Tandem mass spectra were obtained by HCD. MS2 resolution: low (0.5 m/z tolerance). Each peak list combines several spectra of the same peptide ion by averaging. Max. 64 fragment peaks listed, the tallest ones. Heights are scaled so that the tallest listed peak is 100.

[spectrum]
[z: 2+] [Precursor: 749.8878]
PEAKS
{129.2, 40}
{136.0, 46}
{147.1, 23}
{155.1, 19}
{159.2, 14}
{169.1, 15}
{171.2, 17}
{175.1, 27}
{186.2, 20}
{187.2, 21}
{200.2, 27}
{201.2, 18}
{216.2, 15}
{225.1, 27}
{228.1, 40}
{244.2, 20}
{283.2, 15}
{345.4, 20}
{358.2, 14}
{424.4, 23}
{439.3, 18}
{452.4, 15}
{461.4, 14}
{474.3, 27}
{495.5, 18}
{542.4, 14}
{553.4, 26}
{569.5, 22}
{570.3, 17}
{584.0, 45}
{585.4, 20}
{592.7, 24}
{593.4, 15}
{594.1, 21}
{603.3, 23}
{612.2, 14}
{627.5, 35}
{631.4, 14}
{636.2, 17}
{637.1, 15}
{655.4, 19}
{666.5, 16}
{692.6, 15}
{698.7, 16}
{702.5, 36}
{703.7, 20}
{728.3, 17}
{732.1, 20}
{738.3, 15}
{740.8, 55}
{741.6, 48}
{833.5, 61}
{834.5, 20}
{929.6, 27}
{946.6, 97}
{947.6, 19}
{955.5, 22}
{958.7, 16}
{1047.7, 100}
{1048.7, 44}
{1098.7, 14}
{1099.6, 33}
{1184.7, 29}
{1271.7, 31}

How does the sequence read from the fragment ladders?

Precursor (2+) at m/z 749.8878: neutral mass 1497.761 Da.

y ladder, starting at 19.018 for water plus a proton, read from the C-terminus:
y1 175.1: +156.1 = R
y3 345.4: +170.3 = a mass that would fit A + V, or G + L/I
y4 474.3: +128.9 = E
y5 603.3: +129.0 = E
y6 702.5: +99.2 = V
y7 833.5: +131.0 = M
y8 946.6: +113.1 = L/I
y9 1047.7: +101.1 = T
y10 1184.7: +137.0 = H
y11 1271.7: +87.0 = S
The gap from the last y ion to the whole peptide (MH+) is 227.1, which corresponds to a mass that would fit A + R, or K/Q + V, or L/I + N

For the b series, read from the N-terminus and start from a proton (1.007):
b? 129.2: +128.2 = a mass that would fit K/Q, or A + G
b? 228.1: +98.9 = V
b? 452.4: +224.3 = a mass that would fit H + S
b? 553.4: +101.0 = T
b? 666.5: +113.1 = L/I

From these steps alone: [gap 128.2]VSHTLMVEE[gap 170.3]R. L = Leu or Ile.

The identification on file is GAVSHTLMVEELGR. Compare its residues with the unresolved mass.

128.2: GA, 128.059 by calculation
170.3: LG, 170.106 by calculation
The peptide's calculated mass is 1497.761 Da.

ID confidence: high
Identified fragments:
129.2  b2
175.1  y1
200.2  a3
228.1  b3
345.4  y3
424.4  a5
452.4  b5
474.3  y4
553.4  b6
584.0  y10-H2O++
603.3  y5
627.5  y11-H2O++
666.5  b7
702.5  y6
740.8  precursor-H2O++
833.5  y7
834.5  y7 isotope
929.6  y8-NH3
946.6  y8
947.6  y8 isotope
1047.7  y9
1048.7  y9 isotope
1184.7  y10
1271.7  y11